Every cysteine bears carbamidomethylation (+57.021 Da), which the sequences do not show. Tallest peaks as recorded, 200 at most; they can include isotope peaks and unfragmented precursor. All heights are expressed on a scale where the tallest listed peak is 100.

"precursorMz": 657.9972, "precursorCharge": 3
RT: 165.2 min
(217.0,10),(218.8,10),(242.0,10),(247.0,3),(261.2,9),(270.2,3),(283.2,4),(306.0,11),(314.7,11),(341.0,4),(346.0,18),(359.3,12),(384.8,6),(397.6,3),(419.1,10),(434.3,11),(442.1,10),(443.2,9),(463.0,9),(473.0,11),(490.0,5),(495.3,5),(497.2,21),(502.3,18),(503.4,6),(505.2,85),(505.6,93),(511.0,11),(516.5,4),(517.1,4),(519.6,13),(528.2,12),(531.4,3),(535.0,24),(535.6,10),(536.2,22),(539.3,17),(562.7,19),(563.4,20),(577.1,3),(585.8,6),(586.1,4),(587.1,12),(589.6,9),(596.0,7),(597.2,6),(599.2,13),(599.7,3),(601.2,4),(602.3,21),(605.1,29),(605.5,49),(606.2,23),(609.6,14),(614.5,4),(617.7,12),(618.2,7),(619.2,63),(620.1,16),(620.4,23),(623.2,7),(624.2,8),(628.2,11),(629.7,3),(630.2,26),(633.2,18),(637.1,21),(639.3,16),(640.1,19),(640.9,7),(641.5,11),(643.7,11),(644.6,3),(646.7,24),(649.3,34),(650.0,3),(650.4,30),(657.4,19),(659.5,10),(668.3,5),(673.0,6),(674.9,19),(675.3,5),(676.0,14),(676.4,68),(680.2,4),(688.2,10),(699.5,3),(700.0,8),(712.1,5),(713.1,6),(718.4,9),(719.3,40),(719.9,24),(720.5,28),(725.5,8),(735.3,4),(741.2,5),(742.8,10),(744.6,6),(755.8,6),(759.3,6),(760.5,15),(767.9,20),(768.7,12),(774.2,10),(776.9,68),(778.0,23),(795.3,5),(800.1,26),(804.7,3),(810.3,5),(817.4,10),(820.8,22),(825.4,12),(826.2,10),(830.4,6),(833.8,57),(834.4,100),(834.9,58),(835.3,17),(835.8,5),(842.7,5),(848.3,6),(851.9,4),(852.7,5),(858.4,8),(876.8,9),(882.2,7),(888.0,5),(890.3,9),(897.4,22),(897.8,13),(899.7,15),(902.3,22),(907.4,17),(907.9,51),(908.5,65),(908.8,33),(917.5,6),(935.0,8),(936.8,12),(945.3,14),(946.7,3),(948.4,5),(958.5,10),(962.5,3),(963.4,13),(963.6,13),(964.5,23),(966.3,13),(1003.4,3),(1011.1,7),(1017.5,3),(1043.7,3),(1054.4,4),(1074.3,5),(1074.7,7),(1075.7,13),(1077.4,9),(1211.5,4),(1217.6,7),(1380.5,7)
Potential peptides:
1. TGFNDSLLDIRYSLSDR [very high]
Elemental formula: C85H134N24O30 | Calculated mass: 1970.9698 Da | Mass error: +0.0 ppm | Intensity explained: 22% | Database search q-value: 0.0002 | Protein match: D-tagatose-1,6-bisphosphate aldolase subunit GatZ (gatZ, Q8X7H4) | Location: 332-348 | Organism: Escherichia coli | Measured neutral mass: 1970.970 Da
Labelled peaks:
m/z 505.6: y8++
m/z 562.7: y9++
m/z 619.2: y10++
m/z 719.3: y12++
m/z 776.9: y13++
m/z 834.4: y14++
m/z 907.9: y15++
m/z 605.5: y15+++
m/z 735.3: b7
m/z 848.3: b8
m/z 963.4: b9
m/z 899.7: b16++
m/z 718.4: b7-NH3

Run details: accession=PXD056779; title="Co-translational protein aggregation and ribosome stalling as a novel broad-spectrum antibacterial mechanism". The specimen is from Escherichia coli. The sample: material: cells. The digestion used trypsin. Measured on LTQ Orbitrap Elite. Fragments were measured at unit resolution, so match them within 0.5 m/z.